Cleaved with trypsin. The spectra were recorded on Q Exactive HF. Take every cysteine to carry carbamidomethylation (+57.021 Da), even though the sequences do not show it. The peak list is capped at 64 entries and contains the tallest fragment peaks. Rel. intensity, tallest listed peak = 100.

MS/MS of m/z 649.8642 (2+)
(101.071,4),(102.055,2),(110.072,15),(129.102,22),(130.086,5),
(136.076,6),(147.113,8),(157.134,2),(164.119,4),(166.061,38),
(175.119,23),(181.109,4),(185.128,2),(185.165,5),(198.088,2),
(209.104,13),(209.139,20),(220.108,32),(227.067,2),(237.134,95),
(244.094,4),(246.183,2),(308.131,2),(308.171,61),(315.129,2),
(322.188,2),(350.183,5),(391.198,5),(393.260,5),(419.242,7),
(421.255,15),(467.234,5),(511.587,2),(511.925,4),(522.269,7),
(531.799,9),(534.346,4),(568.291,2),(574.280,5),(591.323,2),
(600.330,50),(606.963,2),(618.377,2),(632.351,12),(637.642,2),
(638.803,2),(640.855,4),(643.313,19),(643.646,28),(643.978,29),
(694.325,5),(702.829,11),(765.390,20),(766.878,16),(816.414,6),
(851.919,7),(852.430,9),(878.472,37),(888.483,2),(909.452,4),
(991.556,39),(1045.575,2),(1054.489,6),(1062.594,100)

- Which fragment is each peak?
  y1 at 175.119, y4 at 522.269, y6 at 765.390, y7 at 878.472, y8 at 991.556, y9 at 1062.594, y9(2+) at 531.799, y10(2+) at 600.330, b2 at 237.134, b3 at 308.171, b4 at 421.255, y5-H2O at 632.351, y9-NH3 at 1045.575, y10-H2O(2+) at 591.323, a2 at 209.139, a4 at 393.260, precursor-H2O(2+) at 640.855, internal AI-CO at 157.134, internal HA-CO at 181.109, internal AI at 185.128, internal HA at 209.104, internal HAI at 322.188, internal DKF at 391.198, immonium E at 102.055, immonium H at 110.072

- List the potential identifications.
  VHAIIDKFAER (0.99)